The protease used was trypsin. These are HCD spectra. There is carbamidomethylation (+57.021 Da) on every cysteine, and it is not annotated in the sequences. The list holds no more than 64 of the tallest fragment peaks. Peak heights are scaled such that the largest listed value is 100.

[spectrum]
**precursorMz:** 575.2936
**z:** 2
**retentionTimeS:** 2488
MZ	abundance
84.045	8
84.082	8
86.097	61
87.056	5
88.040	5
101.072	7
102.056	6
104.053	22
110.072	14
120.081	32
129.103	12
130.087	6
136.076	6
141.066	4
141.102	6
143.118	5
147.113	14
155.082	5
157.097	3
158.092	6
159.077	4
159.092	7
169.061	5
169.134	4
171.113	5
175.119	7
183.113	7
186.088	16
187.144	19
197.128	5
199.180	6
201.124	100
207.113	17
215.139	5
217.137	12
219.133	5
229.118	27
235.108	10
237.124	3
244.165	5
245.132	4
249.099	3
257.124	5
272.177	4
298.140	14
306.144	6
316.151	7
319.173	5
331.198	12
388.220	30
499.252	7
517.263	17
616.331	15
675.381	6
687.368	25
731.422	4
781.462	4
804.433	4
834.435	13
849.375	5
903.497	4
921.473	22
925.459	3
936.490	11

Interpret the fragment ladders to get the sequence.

The precursor has m/z 575.2936 and charge 2+, which gives a neutral mass of 1148.573 Da.

y ions: C-terminus first, starting mass water plus a proton (19.018):
y1 147.113: +128.095 = K
y3 331.198: +184.085 = tentatively P + S, order unknown
y4 388.220: +57.022 = G
y5 517.263: +129.043 = E
y6 616.331: +99.068 = V
y7 687.368: +71.037 = A
y8 834.435: +147.067 = F
y9 921.473: +87.038 = S
Final y -> MH+: 228.11 = tentatively D + L/I, or E + V, or M + P, order unknown

b series, read from the N-terminus, beginning at a proton (1.007):
b2 229.118: +228.111 = tentatively D + L/I, or E + V, or M + P, order unknown
b3 316.151: +87.033 = S

So far the sequence reads (228.111 Da)SFAVEG(184.085 Da)K, with masses in place of the unread parts.

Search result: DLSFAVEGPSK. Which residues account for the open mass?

DL accounts for the 228.111 gap (calc. 228.111).
PS accounts for the 184.085 gap (calc. 184.085).
The peptide's calculated mass is 1148.571 Da.

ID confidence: almost certain
Fragment matches: 147.113 -> y1, 331.198 -> y3, 388.220 -> y4, 517.263 -> y5, 616.331 -> y6, 687.368 -> y7, 834.435 -> y8, 921.473 -> y9, 229.118 -> b2, 316.151 -> b3, 129.103 -> y1-H2O, 130.087 -> y1-NH3, 499.252 -> y5-H2O, 298.140 -> b3-H2O, 88.040 -> a1, 201.124 -> a2, 143.118 -> int(AV-CO), 155.082 -> int(GP), 171.113 -> int(AV), 207.113 -> int(SF-CO), 235.108 -> int(SF), 306.144 -> int(SFA), 84.045 -> imm(E-H2O), 84.082 -> imm(K-NH3), 86.097 -> imm(L/I), 102.056 -> imm(E), 120.081 -> imm(F)